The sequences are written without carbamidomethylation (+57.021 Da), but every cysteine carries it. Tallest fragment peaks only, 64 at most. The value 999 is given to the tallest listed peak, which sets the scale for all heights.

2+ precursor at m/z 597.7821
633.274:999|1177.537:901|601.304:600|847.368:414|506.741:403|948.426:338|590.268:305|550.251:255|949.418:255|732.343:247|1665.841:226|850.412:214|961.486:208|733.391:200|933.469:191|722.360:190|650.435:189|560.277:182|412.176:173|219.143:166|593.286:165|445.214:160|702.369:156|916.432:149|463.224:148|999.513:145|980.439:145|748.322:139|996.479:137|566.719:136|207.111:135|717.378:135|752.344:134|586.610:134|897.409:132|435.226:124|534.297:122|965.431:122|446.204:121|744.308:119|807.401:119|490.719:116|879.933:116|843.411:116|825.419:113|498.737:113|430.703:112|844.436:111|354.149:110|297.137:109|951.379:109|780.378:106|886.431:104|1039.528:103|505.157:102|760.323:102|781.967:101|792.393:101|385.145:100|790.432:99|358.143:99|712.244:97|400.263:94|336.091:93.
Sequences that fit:
- VFTDVPSNCR (confidence 0.90)
Formula: C50H79N15O17S
Theoretical neutral mass: 1193.5499 Da
Mass error: -0.2 ppm
Explained intensity: 18%
Protein's organism: Mus musculus
Measured neutral mass: 1193.550 Da
Stretches of unproven order: V1-F2, P6-R10
Annotation:
633.27 → y5+
847.37 → y7+
948.43 → y8+
732.34 → y6+
463.22 → b4+

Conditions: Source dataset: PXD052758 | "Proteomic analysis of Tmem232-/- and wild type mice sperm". The biological source of the sample is Mus musculus. The sample: material: sperm from caudal epididymis; time: 8 weeks old; multiplexed genotypes: Tmem232 knockout and wild type. Cleavage enzyme: trypsin. The measurements were made on timsTOF Pro. Note that fragments of known charge are reported as if singly charged.